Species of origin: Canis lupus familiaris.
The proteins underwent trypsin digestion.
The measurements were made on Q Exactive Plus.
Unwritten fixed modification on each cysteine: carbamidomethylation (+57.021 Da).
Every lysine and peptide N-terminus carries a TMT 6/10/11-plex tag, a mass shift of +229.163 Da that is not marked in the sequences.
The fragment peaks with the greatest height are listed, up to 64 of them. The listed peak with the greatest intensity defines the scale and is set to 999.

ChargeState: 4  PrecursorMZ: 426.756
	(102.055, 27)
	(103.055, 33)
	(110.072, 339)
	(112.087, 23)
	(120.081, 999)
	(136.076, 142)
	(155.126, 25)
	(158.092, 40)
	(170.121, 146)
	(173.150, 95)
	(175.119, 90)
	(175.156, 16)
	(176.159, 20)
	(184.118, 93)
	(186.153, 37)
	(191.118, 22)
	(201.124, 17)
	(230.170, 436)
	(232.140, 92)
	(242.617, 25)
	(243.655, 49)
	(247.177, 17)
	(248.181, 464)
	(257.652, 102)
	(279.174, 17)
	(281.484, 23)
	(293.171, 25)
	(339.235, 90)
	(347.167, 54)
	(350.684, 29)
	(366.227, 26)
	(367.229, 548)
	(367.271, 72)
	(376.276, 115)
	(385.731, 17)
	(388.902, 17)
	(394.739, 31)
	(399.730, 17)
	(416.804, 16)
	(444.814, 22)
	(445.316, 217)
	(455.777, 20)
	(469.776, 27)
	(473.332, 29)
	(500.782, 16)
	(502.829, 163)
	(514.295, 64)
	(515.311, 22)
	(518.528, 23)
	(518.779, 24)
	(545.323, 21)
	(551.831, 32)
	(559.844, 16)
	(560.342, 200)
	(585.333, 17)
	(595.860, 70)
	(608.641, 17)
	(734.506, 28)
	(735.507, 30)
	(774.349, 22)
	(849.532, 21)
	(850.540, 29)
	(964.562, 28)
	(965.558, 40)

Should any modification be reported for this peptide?
Yes, modified as follows: deamidation on N4.

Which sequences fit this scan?
HFAN(deam)DGVKK
Estimated confidence: 0.99
Lower-ranked matches: nothing close

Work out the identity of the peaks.
376.28,y1
367.27,y2++
416.80,y3++
445.32,y4++
502.83,y5++
560.34,y6++
595.86,y7++
367.23,b1
184.12,b1++
514.30,b2
257.65,b2++
585.33,b3
293.17,b3++
350.68,b4++
551.83,y6-NH3++
339.24,a1
110.07,immonium H
120.08,immonium F
230.17,whole tag

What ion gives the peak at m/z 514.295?
Ion b2 is the peak at m/z 514.295: the first 2 residues (HF), charge 1+.

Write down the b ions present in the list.
b1, b2, b3 and b4.

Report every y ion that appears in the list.
y1, y2, y3, y4, y5, y6 and y7.

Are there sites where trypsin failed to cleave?
The missed-cleavage count is 1, with no cut after K8.